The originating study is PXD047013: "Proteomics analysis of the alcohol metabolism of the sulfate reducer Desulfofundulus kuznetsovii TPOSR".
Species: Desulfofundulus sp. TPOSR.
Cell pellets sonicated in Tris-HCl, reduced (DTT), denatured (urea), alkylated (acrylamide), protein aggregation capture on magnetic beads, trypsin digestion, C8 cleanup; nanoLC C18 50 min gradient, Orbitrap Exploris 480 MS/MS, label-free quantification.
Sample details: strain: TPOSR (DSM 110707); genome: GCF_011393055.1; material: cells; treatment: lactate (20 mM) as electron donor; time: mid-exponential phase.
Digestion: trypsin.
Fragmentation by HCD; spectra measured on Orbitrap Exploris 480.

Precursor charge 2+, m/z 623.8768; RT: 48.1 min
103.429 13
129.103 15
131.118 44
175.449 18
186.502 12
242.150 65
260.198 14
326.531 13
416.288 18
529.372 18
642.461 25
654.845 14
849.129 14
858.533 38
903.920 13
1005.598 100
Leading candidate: LQFTDILGVLK, secure, 99%
Mods: none | Error: +4.6 ppm | Explained intensity: 67% | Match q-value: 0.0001 | Residues the ladder does not order: L1-Q2, T4-D5, G8-V9, L10-K11
Peak identities: [(129.10, "y1-H2O"), (242.15, "b2"), (260.20, "y2"), (416.29, "y4"), (529.37, "y5"), (642.46, "y6"), (858.53, "y8"), (1005.60, "y9")]